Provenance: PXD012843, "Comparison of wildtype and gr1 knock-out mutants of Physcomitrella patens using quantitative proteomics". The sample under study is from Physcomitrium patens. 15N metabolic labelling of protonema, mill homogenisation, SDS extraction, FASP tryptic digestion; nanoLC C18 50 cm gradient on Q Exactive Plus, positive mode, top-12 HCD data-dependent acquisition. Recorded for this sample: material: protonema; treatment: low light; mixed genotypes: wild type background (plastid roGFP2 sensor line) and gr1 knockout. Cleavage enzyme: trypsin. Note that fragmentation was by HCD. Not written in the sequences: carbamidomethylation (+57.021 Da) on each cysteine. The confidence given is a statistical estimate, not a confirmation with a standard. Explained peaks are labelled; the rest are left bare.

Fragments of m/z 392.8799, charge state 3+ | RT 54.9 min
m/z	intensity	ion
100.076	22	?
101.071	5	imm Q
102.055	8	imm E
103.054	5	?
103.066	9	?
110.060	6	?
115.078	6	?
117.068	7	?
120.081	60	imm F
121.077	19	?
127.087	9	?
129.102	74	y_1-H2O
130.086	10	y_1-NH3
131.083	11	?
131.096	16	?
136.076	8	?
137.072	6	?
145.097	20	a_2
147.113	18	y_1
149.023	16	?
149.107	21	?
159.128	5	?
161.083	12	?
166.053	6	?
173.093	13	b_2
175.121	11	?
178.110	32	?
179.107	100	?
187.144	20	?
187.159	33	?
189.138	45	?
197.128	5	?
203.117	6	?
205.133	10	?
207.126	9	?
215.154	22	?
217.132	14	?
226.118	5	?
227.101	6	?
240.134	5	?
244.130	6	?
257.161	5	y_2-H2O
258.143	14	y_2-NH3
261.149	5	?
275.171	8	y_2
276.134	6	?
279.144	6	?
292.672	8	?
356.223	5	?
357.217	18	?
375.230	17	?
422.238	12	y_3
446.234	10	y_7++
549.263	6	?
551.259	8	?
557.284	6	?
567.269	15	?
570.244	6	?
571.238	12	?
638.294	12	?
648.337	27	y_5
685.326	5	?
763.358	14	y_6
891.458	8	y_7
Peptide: ATIKDPEFQK, probability 99%
Chemical formula: C53H85N13O17 | Precursor error: -0.7 ppm